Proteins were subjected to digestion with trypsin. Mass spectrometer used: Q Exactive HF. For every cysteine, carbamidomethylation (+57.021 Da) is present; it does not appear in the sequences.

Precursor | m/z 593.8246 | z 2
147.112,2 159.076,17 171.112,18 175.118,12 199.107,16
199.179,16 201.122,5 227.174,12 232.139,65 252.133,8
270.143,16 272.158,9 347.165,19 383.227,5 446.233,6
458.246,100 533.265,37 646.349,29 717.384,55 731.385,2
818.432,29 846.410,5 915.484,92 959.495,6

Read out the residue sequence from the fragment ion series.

For the precursor at m/z 593.8246 in charge state 2+, the neutral mass is 1185.635 Da.

y series read C-terminus first; origin at water plus a proton (19.018):
y1 175.118: +156.100 = R
y2 232.139: +57.021 = G
y3 347.165: +115.026 = maybe D
y4 446.233: +99.068 = V
y5 533.265: +87.032 = S
y6 646.349: +113.084 = L/I
y7 717.384: +71.035 = A
y8 818.432: +101.048 = T
y9 915.484: +97.052 = P
Interval from the last y ion to the full peptide (MH+): 271.16 = a stretch that the mass alone does not identify

Series: b; read from: N-terminus; start: a proton (1.007):
b2 159.076: +158.069 = possibly A + S, or G + T
b3 272.158: +113.082 = L/I

These singly charged ions give only part of the sequence: [gap 158.069]LPTALSV[gap 115.026]GR. Mass does not tell L from I, so L stands for either.

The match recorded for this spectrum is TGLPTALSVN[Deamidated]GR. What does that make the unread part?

- TG: calculated 158.069, observed 158.069
- N[Deamidated]: calculated 115.027, observed 115.026
The whole peptide comes to 1185.635 Da, against 1185.635 measured.

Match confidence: high, 99%
Identified fragments:
458.246  y9++
915.484  y9
232.139  y2
717.384  y7
533.265  y5
818.432  y8
646.349  y6
347.165  y3
171.112  int(GL)
159.076  b2
270.143  int(PTA)
199.107  int(PT)
175.118  y1
272.158  b3
252.133  int(PTA-H2O)
446.233  y4
201.122  int(LS)
383.227  int(LPTA)